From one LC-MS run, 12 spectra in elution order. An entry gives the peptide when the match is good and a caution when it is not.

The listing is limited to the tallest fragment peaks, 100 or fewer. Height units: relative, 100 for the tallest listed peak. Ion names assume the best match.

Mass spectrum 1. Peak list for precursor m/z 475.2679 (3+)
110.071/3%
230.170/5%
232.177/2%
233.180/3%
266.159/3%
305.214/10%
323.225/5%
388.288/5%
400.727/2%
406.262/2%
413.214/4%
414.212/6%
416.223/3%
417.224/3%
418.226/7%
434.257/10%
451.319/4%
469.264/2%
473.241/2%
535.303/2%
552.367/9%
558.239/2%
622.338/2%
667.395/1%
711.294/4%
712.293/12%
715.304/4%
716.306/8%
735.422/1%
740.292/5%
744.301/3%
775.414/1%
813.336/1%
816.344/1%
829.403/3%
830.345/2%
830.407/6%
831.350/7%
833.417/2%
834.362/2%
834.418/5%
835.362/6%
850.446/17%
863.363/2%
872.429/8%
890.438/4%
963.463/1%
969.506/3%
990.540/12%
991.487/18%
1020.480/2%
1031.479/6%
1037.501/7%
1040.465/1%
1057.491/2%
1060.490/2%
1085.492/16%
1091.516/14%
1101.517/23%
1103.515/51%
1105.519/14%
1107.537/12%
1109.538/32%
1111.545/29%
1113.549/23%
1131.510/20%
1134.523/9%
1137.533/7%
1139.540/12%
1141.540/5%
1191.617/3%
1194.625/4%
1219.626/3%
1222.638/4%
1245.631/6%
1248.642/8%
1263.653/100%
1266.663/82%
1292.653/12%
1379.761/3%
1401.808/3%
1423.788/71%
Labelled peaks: y1 451.319, y2 552.367, y6 990.540, b1 434.257, b2 535.303, b3 622.338, b4 735.422, b5 872.429, a1 406.262, precursor-H2O³⁺ 469.264, precursor 1423.788, tag ion 305.214
Best match: [TMTpro]-ETSLDTK[TMTpro] plus a sodium ion in place of a proton (+21.982 Da), site not determined
Probability: 40%

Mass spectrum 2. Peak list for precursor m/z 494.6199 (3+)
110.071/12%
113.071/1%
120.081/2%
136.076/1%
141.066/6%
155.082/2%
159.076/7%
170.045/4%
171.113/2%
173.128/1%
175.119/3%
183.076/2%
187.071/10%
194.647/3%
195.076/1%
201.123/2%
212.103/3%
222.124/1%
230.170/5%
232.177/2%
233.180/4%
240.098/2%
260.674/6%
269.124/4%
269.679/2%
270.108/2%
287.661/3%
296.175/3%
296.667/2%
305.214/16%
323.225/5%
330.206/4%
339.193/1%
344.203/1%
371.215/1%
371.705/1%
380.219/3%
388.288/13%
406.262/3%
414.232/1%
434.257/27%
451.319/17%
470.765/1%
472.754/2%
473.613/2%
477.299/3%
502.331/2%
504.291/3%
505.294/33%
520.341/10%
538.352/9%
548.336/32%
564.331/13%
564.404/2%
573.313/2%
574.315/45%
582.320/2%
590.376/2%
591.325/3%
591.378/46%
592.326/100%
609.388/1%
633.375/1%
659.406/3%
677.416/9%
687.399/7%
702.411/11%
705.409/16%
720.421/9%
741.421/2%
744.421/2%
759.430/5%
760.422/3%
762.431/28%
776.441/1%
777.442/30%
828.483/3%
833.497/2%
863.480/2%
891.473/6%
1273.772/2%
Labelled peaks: y1 451.319, y2 520.341, y2²⁺ 260.674, y3 591.378, y4 720.421, y5 777.442, b1 434.257, b2 505.294, b3 592.326, b4 705.409, b5 762.431, b6 891.473, y2-H2O 502.331, y4-H2O 702.411, y5-H2O 759.430, y5-NH3 760.422, y5-H2O²⁺ 380.219, b3-H2O 574.315, b4-H2O 687.399, b5-H2O 744.421, a1 406.262, a2 477.299, a3 564.331, a4 677.416, a6 863.480, precursor²⁺ 741.421, internal AS[Dehydrated]-CO 113.071, internal AS[Dehydrated] 141.066, internal AS 159.076, internal LG 171.113, internal SL-CO 173.128, internal GE 187.071, internal SL 201.123, internal EAS[Dehydrated] 270.108, tag ion 305.214
Best match: [TMTpro]-EASLGEAS[Dehydrated]K[TMTpro]
Probability: 80%

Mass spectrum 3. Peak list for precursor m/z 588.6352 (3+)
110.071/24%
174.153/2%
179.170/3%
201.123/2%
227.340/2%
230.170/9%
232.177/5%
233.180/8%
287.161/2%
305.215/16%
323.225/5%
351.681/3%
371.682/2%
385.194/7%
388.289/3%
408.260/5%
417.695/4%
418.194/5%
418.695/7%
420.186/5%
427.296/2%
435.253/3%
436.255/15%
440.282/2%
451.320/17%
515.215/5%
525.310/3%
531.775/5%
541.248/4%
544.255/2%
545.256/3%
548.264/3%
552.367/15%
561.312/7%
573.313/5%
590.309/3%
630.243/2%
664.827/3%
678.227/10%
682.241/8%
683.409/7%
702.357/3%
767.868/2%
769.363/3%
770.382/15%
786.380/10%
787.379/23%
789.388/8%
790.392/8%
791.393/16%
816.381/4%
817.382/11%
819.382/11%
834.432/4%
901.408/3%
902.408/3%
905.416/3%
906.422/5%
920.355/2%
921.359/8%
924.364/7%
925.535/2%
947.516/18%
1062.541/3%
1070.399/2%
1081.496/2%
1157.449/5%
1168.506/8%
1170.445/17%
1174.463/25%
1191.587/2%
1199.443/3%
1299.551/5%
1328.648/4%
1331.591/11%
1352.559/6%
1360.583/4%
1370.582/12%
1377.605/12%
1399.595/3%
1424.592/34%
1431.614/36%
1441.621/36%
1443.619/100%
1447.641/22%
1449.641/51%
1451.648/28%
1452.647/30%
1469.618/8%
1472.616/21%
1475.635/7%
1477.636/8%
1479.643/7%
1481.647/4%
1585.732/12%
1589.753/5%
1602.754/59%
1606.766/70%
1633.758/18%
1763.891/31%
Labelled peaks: y1 451.320, y2 552.367, y3 683.409, y4 834.432, y5 947.516, y6 1062.541, y6²⁺ 531.775, y7 1191.587, y8 1328.648, y8²⁺ 664.827, b1 436.255, b2 573.313, b2²⁺ 287.161, b3 702.357, b3²⁺ 351.681, b4 817.382, b6 1081.496, b6²⁺ 541.248, a1 408.260, a4 789.388, precursor 1763.891, imm(H) 110.071, tag ion 305.215
Best match: [TMTpro]-MHEDIEMTK[TMTpro], carrying a sodium ion in place of a proton (+21.982 Da) at an undetermined site
Probability: 40%

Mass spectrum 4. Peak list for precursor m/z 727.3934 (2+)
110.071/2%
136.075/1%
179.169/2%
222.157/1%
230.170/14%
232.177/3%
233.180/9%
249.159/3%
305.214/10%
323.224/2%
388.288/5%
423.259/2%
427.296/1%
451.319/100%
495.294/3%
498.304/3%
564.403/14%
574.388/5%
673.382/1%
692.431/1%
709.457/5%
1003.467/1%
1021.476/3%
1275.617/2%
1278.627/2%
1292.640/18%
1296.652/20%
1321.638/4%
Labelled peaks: no assignments
Best match: no confident match

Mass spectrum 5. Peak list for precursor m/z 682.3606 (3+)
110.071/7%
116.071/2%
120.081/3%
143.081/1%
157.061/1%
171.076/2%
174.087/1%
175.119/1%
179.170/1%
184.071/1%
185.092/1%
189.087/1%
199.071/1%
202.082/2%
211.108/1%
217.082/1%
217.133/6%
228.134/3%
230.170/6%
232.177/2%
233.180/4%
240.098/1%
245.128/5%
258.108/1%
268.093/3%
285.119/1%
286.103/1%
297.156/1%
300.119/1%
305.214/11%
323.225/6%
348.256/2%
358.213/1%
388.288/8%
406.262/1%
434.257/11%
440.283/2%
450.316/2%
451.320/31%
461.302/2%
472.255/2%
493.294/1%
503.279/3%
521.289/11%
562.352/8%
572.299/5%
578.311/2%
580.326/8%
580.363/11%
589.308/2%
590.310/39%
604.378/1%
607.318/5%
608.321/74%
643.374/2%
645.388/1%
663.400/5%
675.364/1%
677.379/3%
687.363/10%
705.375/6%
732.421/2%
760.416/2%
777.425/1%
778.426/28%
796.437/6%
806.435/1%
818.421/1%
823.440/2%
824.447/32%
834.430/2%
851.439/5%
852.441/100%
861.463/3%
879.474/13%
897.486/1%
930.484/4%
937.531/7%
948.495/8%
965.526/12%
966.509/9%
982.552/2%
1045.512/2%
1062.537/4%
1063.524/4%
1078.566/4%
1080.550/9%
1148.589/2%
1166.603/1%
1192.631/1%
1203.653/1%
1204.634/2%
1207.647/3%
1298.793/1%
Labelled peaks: y1 451.320, y2 580.363, y3 663.400, y4 778.426, y5 879.474, y6 966.509, y7 1080.550, b1 434.257, b2 521.289, b3 608.321, b4 705.375, b5 852.441, b6 965.526, b8 1166.603, y2-H2O 562.352, y3-H2O 645.388, y4-H2O 760.416, y5-H2O 861.463, y6-H2O 948.495, y7-NH3 1063.524, b2-H2O 503.279, b3-H2O 590.310, b4-H2O 687.363, b5-H2O 834.430, b7-NH3 1062.537, b8-H2O 1148.589, a1 406.262, a2 493.294, a3 580.326, a4 677.379, a5 824.447, a6 937.531, internal DT[Dehydrated]-CO 171.076, internal NS-CO 174.087, internal NS-H2O 184.071, internal SP 185.092, internal ST 189.087, internal DT[Dehydrated] 199.071, internal NS 202.082, internal TD 217.082, internal PF-CO 217.133, internal IN 228.134, internal PF 245.128, internal TDT[Dehydrated] 300.119, internal PFI 358.213, internal PFIN 472.255, imm(F) 120.081, tag ion 305.214
Best match: [TMTpro]-ESSPFINSTDT[Dehydrated]EK[TMTpro]
Probability: 85%
Modifications: a TMTpro tag on the N-terminus, dehydration on T11 and a TMTpro tag on K13; Source protein: Solute carrier family 12 member 5 (Slc12a5, Q63633)

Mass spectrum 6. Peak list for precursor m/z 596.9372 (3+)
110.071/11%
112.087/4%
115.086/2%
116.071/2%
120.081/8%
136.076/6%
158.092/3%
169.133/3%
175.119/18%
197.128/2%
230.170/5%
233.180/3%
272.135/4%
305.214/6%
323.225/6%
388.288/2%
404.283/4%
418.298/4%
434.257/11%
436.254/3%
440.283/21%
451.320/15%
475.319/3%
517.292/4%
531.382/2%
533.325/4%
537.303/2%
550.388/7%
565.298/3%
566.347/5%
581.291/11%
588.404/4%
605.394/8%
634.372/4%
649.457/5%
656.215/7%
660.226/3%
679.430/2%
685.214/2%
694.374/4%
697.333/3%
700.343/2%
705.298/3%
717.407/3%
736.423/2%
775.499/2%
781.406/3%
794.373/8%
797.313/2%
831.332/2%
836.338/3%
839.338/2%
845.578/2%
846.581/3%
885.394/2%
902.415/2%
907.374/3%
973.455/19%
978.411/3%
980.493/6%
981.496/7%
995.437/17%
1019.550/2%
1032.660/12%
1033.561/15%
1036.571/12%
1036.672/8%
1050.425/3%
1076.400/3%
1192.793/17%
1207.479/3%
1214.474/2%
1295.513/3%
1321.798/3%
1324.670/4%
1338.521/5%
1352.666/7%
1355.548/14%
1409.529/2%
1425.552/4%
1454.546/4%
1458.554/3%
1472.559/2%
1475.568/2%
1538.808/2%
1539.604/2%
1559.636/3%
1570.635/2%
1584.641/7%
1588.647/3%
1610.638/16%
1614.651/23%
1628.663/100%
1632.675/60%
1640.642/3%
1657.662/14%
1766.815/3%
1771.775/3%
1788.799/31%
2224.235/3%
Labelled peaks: y1 175.119, y5 700.343, y7 902.415, y8 973.455, y11 1355.548, b1 434.257, b2 565.298, y1-NH3 158.092, y2-NH3 272.135, y7-NH3 885.394, y10-NH3 1207.479, y11-NH3 1338.521, a2 537.303, precursor 1788.799, imm(R-NH3) 112.087, imm(F) 120.081, imm(Y) 136.076, tag ion 305.214
Best match: [TMTpro]-EMNDAAMFYTNR with a sodium ion in place of a proton (+21.982 Da) (unlocalised)
Probability: 40%

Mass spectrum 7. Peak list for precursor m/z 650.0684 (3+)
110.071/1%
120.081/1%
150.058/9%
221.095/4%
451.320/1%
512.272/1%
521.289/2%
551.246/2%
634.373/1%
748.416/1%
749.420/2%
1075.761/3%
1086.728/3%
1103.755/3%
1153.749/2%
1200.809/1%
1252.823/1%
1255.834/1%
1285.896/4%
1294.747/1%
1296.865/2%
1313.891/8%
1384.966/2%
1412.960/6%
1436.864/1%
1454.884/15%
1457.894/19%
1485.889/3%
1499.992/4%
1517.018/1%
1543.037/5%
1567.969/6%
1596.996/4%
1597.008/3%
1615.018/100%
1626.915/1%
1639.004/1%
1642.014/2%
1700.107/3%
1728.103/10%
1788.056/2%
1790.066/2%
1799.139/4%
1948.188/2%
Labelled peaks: y1 150.058, y2 221.095, b4 1103.755, b5 1200.809, b6 1313.891, b7 1412.960, b8 1499.992, b9 1615.018, b10 1728.103, b11 1799.139, b4-NH3 1086.728, b6-NH3 1296.865, b9-H2O 1597.008, a4 1075.761, a6 1285.896, a7 1384.966, a10 1700.107, precursor 1948.188, internal PLVSD 512.272
Best match: [TMTpro]-RK[TMTpro]PIPLVSDLAM
Probability: 99%
Modifications: a TMTpro tag on the N-terminus and a TMTpro tag on K2; Source protein: Protein unc-13 homolog A (Unc13a, Q62768)

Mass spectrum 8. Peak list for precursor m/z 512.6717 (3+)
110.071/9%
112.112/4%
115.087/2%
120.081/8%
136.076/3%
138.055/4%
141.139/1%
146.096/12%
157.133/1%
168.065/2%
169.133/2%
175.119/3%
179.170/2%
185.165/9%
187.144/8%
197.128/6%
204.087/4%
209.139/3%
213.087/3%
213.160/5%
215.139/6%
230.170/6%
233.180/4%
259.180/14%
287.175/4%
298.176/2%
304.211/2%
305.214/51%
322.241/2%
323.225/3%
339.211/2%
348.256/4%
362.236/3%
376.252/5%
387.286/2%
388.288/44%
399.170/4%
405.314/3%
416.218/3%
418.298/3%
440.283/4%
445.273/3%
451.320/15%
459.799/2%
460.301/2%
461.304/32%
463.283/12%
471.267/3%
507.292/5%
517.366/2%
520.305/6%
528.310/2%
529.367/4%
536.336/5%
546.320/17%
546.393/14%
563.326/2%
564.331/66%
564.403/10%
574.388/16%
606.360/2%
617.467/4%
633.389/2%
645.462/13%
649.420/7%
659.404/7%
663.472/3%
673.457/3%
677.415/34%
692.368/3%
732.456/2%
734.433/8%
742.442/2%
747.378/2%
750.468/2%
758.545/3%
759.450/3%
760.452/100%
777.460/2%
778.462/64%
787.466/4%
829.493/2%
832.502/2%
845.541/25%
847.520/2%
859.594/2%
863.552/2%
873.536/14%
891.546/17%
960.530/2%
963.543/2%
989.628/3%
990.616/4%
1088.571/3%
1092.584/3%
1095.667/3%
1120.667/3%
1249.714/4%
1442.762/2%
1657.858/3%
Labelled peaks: no assignments
Best match: no confident match

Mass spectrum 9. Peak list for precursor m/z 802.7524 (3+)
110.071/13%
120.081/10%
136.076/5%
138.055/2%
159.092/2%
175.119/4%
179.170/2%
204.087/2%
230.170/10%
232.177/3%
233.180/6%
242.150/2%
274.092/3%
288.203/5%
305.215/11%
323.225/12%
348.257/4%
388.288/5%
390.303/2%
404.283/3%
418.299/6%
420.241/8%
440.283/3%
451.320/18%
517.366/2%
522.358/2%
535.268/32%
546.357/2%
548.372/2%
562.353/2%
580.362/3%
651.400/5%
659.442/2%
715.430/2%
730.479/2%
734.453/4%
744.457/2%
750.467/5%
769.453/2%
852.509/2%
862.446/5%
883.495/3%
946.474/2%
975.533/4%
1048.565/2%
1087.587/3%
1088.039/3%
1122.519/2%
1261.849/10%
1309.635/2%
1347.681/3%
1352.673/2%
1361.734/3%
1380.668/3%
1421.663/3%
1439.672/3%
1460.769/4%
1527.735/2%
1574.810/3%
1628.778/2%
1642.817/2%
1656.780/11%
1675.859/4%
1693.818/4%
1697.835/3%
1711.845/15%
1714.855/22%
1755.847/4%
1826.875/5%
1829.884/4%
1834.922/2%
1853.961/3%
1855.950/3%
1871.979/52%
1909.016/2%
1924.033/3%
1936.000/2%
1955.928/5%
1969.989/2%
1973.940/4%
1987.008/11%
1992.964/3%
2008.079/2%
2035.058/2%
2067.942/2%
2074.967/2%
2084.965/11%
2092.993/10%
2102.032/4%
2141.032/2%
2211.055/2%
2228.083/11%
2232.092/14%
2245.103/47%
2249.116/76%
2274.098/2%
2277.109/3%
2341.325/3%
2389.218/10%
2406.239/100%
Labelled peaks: no assignments
Best match: no reliable match

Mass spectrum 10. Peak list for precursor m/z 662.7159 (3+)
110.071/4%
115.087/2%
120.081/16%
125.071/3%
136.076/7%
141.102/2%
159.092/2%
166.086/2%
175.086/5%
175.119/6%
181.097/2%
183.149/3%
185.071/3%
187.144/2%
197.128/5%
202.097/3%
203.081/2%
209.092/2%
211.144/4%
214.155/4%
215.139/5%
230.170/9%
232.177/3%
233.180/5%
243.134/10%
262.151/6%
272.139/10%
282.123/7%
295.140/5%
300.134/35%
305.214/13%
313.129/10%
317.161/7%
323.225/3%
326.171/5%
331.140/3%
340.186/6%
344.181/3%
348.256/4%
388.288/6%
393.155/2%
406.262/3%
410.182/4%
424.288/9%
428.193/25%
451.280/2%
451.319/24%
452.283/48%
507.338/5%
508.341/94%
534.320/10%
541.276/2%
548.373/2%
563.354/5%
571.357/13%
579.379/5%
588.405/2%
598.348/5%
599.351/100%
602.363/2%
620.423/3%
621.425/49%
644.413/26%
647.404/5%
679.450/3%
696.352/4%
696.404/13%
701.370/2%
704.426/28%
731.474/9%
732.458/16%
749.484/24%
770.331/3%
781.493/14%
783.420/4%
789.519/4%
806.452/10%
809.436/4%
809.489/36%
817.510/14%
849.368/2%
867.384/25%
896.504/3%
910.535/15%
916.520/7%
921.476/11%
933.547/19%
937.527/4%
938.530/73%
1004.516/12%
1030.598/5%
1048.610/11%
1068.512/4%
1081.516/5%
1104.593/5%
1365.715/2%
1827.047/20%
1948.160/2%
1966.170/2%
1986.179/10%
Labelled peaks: y1 451.319, y2 508.341, y3 621.425, y4 749.484, y6 1048.610, b1 452.283, b2 599.351, b3 696.404, b4 809.489, b5 938.530, b8 1365.715, y4-H2O 731.474, y4-NH3 732.458, a1 424.288, a2 571.357, a4 781.493, a5 910.535, internal PL-CO 183.149, internal PL 211.144, internal LE-CO 215.139, internal LE 243.134, internal PW[Oxidation]-CO 272.139, internal PW[Oxidation] 300.134, internal W[Oxidation]Q 331.140, internal PLE 340.186, internal PW[Oxidation]Q 428.193, internal PW[Oxidation]QI 541.276, imm(F) 120.081, imm(W) 159.092, tag ion 305.214
Best match: [TMTpro]-FFPLEPW[Oxidation]QIGK[TMTpro]
Probability: 60%
Not ruled out: [TMTpro]-FFPLEP[Oxidation]WQIGK[TMTpro] (confidence 15%)
Too few site-determining ions to place the modification firmly.

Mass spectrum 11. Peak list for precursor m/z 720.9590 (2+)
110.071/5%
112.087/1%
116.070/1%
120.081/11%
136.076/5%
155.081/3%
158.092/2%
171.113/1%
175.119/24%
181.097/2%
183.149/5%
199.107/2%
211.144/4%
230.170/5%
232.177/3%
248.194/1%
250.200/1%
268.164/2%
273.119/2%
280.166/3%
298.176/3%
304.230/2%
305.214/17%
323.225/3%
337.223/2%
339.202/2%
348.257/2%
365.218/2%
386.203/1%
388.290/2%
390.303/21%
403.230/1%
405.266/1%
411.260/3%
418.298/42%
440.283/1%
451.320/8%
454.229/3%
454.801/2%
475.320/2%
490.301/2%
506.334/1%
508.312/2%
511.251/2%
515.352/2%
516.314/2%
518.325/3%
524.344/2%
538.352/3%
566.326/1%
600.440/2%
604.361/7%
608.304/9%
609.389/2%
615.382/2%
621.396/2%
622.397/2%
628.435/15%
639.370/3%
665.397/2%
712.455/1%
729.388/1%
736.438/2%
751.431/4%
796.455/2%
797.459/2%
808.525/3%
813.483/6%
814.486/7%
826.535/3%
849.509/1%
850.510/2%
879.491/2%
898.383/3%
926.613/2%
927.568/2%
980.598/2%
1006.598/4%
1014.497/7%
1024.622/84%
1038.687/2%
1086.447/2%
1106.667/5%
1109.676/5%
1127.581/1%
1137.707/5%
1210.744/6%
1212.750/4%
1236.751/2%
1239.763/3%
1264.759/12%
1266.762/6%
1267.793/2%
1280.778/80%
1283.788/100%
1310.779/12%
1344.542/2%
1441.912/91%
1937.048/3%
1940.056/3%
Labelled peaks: y1 175.119, y3 403.230, y4 516.314, y5 615.382, y7 813.483, b1 418.298, b2 515.352, b3 628.435, b5 826.535, b7 1038.687, y1-NH3 158.092, y2-NH3 273.119, y3-NH3 386.203, y7-NH3 796.455, y9-NH3 1006.598, b5-H2O 808.525, a1 390.303, a3 600.440, imm(R-NH3) 112.087, tag ion 305.214
Best match: [TMTpro]-LPLPTVLLDR
Probability: 99%
Modifications: a TMTpro tag on the N-terminus

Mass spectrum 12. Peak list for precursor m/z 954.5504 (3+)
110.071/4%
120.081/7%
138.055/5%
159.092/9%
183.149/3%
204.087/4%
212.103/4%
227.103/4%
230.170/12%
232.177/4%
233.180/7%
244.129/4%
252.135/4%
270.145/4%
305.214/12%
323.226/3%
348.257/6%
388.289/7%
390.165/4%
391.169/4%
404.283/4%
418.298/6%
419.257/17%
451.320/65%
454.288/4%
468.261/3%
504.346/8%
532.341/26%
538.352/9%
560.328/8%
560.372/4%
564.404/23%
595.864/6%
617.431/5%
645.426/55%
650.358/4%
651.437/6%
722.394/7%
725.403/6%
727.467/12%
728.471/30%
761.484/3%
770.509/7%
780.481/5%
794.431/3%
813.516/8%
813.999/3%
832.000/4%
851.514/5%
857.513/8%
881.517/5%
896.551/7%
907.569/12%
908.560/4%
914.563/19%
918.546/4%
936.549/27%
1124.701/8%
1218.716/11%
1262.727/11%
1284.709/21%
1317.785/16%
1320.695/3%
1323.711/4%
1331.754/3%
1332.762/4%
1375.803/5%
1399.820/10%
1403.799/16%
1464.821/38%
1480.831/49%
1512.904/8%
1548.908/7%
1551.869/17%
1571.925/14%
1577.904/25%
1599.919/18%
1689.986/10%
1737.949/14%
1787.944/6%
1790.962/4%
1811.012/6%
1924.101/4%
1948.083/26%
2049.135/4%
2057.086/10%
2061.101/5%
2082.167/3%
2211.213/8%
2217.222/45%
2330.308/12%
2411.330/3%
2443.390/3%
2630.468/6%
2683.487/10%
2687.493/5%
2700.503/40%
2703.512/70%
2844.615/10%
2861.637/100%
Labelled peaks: no assignments
Best match: not identified

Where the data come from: Sample species: Rattus norvegicus. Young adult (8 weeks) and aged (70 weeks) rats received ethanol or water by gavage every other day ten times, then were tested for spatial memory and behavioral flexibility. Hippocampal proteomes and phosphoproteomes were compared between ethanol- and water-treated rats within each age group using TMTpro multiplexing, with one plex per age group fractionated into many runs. Experimental condition: material: hippocampus; time: aged (70 weeks old at start); tmt mix: ethanol gavage and water gavage rats; fraction: 19. The peptides come from proteins digested with trypsin. Analysis was carried out on Q Exactive HF.